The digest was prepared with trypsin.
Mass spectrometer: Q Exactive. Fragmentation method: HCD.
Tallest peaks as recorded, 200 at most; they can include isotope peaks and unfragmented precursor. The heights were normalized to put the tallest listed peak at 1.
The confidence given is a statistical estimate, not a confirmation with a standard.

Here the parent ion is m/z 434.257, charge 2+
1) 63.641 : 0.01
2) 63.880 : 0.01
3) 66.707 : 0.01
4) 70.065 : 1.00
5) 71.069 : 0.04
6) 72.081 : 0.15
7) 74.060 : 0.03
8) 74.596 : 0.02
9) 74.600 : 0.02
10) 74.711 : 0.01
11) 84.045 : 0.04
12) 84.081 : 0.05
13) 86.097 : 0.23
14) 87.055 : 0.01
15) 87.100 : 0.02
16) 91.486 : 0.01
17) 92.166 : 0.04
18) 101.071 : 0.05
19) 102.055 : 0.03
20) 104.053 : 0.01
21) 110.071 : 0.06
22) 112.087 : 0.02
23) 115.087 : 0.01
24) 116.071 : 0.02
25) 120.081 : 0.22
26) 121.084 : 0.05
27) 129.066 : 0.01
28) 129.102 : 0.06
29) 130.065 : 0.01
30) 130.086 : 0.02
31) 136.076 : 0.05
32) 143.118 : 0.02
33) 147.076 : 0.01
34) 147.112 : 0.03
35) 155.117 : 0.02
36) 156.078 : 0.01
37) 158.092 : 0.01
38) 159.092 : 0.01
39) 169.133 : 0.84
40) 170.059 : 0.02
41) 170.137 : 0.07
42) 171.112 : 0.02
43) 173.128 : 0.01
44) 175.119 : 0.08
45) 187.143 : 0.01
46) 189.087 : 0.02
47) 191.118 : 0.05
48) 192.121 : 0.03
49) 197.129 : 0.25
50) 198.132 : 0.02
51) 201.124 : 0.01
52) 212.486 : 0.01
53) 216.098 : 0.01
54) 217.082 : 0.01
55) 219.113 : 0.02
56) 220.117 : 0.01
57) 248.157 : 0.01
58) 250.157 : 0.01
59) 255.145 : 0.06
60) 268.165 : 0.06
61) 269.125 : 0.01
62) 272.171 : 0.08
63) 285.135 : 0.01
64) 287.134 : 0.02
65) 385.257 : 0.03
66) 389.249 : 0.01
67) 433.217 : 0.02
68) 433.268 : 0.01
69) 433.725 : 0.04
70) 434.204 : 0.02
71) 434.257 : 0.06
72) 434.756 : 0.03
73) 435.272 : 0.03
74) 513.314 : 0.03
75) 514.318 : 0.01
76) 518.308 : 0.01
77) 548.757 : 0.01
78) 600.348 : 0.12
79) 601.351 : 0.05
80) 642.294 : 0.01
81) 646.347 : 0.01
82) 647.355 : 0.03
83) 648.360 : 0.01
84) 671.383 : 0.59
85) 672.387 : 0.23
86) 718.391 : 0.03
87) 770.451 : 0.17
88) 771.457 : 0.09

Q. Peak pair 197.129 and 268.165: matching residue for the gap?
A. Gap: 71.036 | Match: alanine (A) | Residue mass: 71.037

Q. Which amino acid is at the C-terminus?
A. Arginine (R)

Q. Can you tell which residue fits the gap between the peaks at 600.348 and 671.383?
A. Here the gap is 71.035, a match for alanine (A) with its residue mass of 71.037.

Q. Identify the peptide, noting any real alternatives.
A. PVASQLPR (99%)

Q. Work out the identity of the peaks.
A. immonium P = 70.07, immonium P M+1 = 71.07, immonium V = 72.08, immonium Q-NH3 = 84.05, immonium L/I = 86.10, immonium L/I M+1 = 87.10, immonium Q = 101.07, immonium R-NH3 = 112.09, internal-VA-CO = 143.12, y1-NH3 = 158.09, a2 = 169.13, a2 M+1 = 170.14, internal-VA = 171.11, y1 = 175.12, b2 = 197.13, b2 M+1 = 198.13, internal-SQ = 216.10, b3-H2O = 250.16, y2-NH3 = 255.15, b3 = 268.17, internal-ASQ-H2O = 269.13, y2 = 272.17, internal-ASQ = 287.13, y3 = 385.26, parent(2+) = 434.26, parent(2+) M+1 = 434.76, y4 = 513.31, y4 M+1 = 514.32, y5 = 600.35, y5 M+1 = 601.35, y6 = 671.38, y6 M+1 = 672.39, y7 = 770.45, y7 M+1 = 771.46

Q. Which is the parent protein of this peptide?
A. Prohibitin 1 (Phb1, P67778), residues 98 to 105.

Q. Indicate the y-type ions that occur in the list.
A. y1, y2, y3, y4, y5, y6 and y7.

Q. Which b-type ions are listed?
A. b2 and b3.